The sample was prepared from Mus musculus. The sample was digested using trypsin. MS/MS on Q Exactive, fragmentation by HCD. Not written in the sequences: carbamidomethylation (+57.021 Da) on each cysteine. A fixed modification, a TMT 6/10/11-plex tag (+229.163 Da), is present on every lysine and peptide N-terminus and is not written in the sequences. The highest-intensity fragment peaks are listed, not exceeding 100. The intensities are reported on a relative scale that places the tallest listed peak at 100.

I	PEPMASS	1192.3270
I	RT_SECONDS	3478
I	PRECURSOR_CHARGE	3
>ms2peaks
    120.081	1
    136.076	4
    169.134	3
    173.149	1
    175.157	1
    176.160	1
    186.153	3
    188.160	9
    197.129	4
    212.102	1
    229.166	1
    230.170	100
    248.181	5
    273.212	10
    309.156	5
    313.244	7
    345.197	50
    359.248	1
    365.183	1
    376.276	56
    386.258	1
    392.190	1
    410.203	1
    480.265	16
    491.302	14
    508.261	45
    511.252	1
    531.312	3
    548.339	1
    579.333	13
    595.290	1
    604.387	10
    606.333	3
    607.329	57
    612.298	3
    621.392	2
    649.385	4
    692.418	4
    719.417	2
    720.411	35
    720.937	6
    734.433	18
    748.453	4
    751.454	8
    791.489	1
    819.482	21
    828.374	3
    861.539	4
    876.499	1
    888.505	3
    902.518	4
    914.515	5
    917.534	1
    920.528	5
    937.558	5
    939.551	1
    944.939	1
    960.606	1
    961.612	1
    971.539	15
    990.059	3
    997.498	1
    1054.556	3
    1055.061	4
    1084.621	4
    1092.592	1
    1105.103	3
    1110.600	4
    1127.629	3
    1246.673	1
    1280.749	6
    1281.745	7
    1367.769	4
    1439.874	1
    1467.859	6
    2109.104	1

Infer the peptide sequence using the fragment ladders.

The neutral mass is 3573.959 Da for the 3+ precursor at m/z 1192.3270.

With water plus a proton (19.018) as the starting point, the y ladder from the C-terminus reads:
y1 376.276: +357.258 = K(+229.16)
y2 491.302: +115.026 = D
y3 604.387: +113.085 = L/I
y4 751.454: +147.067 = F
y5 914.515: +163.061 = Y
y6 971.539: +57.024 = G
y7 1084.621: +113.082 = L/I
y9 1280.749: +196.128 = possibly P + V (order not shown)
y10 1367.769: +87.020 = S
Whole peptide (MH+) minus the last y ion: 2207.20 = a gap that this step does not resolve

b ladder (N-terminus first), start = proton (1.007):
b1 345.197: +344.190 = D with the terminal +229.16
b2 508.261: +163.064 = Y
b3 607.329: +99.068 = V
b4 720.411: +113.082 = L/I
b5 819.482: +99.071 = V
b6 920.528: +101.046 = T
b7 1110.600: +190.072 = W(+3.99)
b8 1467.859: +357.259 = K(+229.16)

The complement of y 1367.769 lies 740.35 from b 1467.859: a gap that this step does not resolve

Sequence with mass gaps: DYVLVTW[+3.9949]K[740.35 Da]S[196.128 Da]LGYFLDK. Leu and Ile weigh the same, so both are written L.

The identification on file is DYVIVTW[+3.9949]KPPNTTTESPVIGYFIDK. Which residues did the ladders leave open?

740.35 Da is PPNTTTE, whose residues add up to 740.334.
196.128 Da is PV, whose residues add up to 196.121.
Calculated mass 3573.958 Da; observed 3573.959 Da.

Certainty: high
Identified fragments: imm. F = 120.081, imm. Y = 136.076, internal PV-CO = 169.134, internal PV = 197.129, internal PN = 212.102, cleaved tag = 230.170, internal PPN = 309.156, b1 = 345.197, y1-NH3 = 359.248, y1 = 376.276, internal PPNT = 410.203, a2 = 480.265, y2 = 491.302, b2 = 508.261, internal PPNTT = 511.252, internal W[+3.9949]K = 548.339, a3 = 579.333, y3 = 604.387, b3 = 607.329, internal PPNTTT = 612.298, internal TW[+3.9949]K = 649.385, a4 = 692.418, b4 = 720.411, b8²⁺ = 734.433, internal VTW[+3.9949]K = 748.453, y4 = 751.454, a5 = 791.489, b5 = 819.482, b11²⁺ = 888.505, b6-H2O = 902.518, y5 = 914.515, b6 = 920.528, y6 = 971.539, y17²⁺ = 1054.556, y17²⁺ 13C = 1055.061, y7 = 1084.621, b7-H2O = 1092.592, b7 = 1110.600, y9 = 1280.749, y9 13C = 1281.745, y10 = 1367.769, a8 = 1439.874, b8 = 1467.859